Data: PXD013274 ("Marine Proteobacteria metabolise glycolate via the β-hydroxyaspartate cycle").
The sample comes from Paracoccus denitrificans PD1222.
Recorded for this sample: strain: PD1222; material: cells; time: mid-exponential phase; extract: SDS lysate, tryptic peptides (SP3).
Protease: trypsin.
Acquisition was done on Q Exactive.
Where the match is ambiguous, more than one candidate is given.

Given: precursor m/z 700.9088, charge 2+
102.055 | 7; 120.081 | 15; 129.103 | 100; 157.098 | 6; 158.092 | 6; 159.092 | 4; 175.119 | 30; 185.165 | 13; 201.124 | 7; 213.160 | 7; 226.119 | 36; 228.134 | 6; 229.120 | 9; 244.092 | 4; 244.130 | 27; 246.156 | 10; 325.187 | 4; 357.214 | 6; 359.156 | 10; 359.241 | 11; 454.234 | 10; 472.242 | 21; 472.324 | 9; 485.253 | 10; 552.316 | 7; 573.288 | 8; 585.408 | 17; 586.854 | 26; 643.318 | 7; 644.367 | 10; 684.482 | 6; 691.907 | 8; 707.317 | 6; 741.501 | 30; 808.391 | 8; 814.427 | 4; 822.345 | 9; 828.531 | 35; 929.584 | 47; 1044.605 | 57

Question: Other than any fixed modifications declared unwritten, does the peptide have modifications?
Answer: No, none.

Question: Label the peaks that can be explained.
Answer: y1 = 175.119, y2 = 246.156, y3 = 359.241, y4 = 472.324, y5 = 585.408, y6 = 684.482, y7 = 741.501, y8 = 828.531, y9 = 929.584, y10 = 1044.605, y11 2+ = 586.854, y12 2+ = 644.367, b2 = 229.120, b3 = 357.214, b4 = 472.242, b5 = 573.288, y1-NH3 = 158.092, b4-H2O = 454.234, a2 = 201.124, precursor-H2O 2+ = 691.907, int(GV-CO) = 129.103, int(GV) = 157.098, int(VL-CO) = 185.165, int(VL) = 213.160, int(DK) = 244.130, int(DKD) = 359.156

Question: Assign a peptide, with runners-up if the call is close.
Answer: LDKDTSGVLLLAR
Confidence: very high

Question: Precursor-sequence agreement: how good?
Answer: theoretical_mz=700.9090; error=-0.3 ppm.

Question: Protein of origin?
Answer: Pseudouridine synthase (Pden_0790, A1B058), residues 143 to 155.